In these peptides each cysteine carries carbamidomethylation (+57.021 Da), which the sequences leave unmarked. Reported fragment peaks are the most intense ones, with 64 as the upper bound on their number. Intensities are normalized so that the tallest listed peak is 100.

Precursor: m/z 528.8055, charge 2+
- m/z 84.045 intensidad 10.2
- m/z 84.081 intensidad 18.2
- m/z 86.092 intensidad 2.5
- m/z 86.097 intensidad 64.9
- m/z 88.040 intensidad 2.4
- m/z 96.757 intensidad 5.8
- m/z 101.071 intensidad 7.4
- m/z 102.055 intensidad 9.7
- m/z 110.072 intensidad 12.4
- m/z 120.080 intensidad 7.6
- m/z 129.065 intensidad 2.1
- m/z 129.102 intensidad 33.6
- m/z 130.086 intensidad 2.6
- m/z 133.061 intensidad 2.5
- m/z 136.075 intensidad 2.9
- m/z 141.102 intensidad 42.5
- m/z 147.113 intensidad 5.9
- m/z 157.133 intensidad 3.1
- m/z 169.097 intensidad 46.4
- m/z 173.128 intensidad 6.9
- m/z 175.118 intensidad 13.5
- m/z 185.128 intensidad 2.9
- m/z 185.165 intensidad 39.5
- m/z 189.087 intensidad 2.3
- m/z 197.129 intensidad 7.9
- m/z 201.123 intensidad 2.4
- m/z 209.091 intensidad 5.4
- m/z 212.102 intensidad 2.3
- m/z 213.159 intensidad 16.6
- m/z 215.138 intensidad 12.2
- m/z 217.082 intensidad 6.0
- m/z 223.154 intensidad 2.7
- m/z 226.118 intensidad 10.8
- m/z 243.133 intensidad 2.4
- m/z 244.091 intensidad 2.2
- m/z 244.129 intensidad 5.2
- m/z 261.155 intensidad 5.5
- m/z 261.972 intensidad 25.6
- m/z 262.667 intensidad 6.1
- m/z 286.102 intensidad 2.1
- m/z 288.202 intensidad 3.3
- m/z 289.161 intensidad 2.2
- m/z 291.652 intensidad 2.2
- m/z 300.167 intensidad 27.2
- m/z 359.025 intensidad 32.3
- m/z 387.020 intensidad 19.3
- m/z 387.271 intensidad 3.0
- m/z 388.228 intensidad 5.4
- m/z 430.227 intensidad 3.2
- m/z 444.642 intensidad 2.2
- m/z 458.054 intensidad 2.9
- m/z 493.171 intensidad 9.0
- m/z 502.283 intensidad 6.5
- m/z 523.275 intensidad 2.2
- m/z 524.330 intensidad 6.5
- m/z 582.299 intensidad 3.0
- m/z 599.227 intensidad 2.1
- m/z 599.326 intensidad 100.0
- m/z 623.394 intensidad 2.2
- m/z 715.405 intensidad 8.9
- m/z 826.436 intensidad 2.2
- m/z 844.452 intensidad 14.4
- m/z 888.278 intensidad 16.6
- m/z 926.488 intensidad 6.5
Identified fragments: 147.113 y1+, 261.155 y2+, 715.405 y6+, 844.452 y7+, 213.159 b2+, 129.102 y1-H2O+, 130.086 y1-NH3+, 244.129 y2-NH3+, 826.436 y7-H2O+, 185.165 a2+, 84.045 Imm-E-H2O, 84.081 Imm-K-NH3, 86.097 Imm-L/I, 101.071 Imm-Q, 102.055 Imm-E
Candidate: VLENVQLNK
Estimated confidence: very strong
Alternative assignments: none
PTMs: none
Elemental formula: C46H81N13O15
Monoisotopic mass: 1055.5975 Da
Mass error: -1.0 ppm
Bond coverage: 4 of 8
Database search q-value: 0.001
Precursor neutral mass: 1055.596 Da
Stretches of unproven order: V1-L2, N4-L7

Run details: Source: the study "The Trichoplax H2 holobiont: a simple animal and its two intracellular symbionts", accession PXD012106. Sample from Trichoplax sp. H2. The sample: material: whole animals. Protein digestion was performed with trypsin. Measured on Q Exactive (HCD).